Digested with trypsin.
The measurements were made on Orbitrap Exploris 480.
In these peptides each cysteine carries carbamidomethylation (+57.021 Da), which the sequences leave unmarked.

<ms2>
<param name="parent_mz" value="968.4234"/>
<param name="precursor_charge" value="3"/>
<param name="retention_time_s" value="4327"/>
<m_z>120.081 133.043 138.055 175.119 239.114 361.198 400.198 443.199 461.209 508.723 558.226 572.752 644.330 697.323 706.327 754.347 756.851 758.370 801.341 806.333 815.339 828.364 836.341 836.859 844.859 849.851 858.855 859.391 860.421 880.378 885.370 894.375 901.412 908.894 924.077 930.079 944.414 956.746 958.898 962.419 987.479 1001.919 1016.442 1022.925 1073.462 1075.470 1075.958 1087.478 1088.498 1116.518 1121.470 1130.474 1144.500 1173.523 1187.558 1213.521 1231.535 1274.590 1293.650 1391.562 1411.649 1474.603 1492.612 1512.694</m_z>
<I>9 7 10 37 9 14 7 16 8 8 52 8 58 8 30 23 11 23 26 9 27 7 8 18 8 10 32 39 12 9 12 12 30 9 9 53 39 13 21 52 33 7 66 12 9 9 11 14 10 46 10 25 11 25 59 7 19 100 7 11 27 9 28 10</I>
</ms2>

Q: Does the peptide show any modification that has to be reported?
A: Nope.

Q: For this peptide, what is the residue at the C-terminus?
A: Arginine, i.e. R.

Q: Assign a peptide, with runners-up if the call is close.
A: {"DGNRDPVFDAGSCTHSAEQTNPWWR": "high, 99%"}

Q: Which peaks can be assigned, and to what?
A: immonium F (120.081), immonium C(cam) (133.043), y1 (175.119), int. TH (239.114), y2 (361.198), b4 (443.199), b9^2 (508.723), b5 (558.226), b11^2 (572.752), y4 (644.330), y11-H2O^2 (697.323), y11^2 (706.327), b7 (754.347), y12^2 (756.851), y5 (758.370), b15-H2O^2 (806.333), b15^2 (815.339), b16-H2O^2 (849.851), b16^2 (858.855), y14^2 (880.378), b17-H2O^2 (885.370), b17^2 (894.375), b8 (901.412), y15^2 (908.894), y24^3 (930.079), y16^2 (944.414), b18^2 (958.898), precursor-H2O^3 (962.419), y7 (987.479), y17^2 (1001.919), b9 (1016.442), b19^2 (1022.925), b10 (1087.478), y8 (1116.518), b21-H2O^2 (1121.470), b21^2 (1130.474), b11 (1144.500), y20^2 (1173.523), y9 (1187.558), b12-H2O (1213.521), b12 (1231.535), y10 (1274.590), b13 (1391.562), y11 (1411.649), b14-H2O (1474.603), b14 (1492.612), y12 (1512.694)